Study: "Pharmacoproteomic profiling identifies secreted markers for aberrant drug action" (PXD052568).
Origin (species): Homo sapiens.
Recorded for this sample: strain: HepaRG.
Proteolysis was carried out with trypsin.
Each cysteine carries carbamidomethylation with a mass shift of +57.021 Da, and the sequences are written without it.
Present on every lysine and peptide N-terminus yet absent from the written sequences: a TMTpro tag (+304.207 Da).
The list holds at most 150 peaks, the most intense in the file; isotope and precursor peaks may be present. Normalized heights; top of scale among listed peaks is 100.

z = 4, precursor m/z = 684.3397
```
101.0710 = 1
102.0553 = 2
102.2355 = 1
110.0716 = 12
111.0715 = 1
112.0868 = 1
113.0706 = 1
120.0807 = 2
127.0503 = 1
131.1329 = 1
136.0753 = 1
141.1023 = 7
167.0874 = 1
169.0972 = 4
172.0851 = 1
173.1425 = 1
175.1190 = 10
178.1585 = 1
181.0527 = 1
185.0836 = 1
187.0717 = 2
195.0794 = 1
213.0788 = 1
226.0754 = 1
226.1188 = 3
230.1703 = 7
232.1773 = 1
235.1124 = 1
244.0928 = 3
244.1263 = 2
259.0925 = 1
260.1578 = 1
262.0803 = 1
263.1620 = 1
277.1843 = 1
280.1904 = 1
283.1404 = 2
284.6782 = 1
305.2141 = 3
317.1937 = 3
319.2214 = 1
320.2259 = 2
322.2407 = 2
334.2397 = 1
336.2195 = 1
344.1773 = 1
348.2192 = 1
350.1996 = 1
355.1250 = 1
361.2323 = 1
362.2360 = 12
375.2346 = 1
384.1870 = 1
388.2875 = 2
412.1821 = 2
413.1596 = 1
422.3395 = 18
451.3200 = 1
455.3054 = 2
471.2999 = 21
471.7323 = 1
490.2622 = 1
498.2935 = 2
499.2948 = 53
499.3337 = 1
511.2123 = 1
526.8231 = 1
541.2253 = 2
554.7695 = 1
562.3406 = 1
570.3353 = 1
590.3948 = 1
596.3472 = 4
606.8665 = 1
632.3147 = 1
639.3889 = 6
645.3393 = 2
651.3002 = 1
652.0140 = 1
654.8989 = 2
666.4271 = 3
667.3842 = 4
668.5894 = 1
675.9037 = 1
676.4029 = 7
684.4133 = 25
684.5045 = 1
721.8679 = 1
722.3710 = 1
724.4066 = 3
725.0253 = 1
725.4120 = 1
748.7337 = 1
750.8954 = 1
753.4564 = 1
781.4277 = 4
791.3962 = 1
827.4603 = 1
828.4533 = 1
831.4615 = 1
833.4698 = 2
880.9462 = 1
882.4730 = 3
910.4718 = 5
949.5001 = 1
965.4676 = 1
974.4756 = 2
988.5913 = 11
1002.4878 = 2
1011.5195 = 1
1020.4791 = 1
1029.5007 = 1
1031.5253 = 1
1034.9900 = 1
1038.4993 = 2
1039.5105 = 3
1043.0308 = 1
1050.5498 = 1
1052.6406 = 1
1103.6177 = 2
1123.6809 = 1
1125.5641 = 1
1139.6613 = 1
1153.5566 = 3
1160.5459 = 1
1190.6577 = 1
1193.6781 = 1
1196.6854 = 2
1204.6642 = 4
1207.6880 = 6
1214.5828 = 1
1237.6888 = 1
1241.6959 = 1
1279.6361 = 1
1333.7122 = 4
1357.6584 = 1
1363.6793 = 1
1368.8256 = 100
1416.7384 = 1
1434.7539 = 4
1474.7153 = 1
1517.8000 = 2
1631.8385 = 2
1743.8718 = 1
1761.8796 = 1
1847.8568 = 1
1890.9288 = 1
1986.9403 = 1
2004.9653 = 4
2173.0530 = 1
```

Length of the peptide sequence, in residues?
Its length is 19 residues.

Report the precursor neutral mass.
2733.330 Da, from (m/z − 1.00728) × 4.

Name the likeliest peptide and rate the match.
GHPAGGEENM[Oxidation]TETDAFYKR - very high

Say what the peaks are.
102.0553 immonium E, 110.0716 immonium H, 112.0868 immonium R-NH3, 120.0807 immonium F, 131.1329 tag reporter, 136.0753 immonium Y, 141.1023 PA-CO internal, 169.0972 PA internal, 175.1190 y_1+, 187.0717 GE internal, 226.1188 PAG internal, 244.0928 EN internal, 259.0925 EE internal, 283.1404 PAGG internal, 305.2141 tag ion, 334.2397 a_1+, 362.2360 b_1+, 412.1821 PAGGE internal, 471.2999 a_2+, 499.2948 b_2+, 541.2253 PAGGEE internal, 590.3948 y_2-NH3+, 596.3472 b_3+, 639.3889 a_4+, 667.3842 b_4+, 724.4066 b_5+, 725.4120 b_5+ isotope, 753.4564 y_3-NH3+, 781.4277 b_6+, 791.3962 y_10++, 882.4730 a_7+, 910.4718 b_7+, 988.5913 y_5+, 1011.5195 a_8+, 1039.5105 b_8+, 1103.6177 y_6+, 1125.5641 a_9+, 1153.5566 b_9+, 1204.6642 y_7+, 1333.7122 y_8+, 1416.7384 y_9-H2O+, 1434.7539 y_9+, 1517.8000 y_10-CH4SO+, 1631.8385 y_11-CH4SO+

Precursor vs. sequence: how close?
The calculated value is m/z 684.3401, and the resulting error is -0.6 ppm.

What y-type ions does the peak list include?
y1, y5, y6, y7, y8, y9 and y10.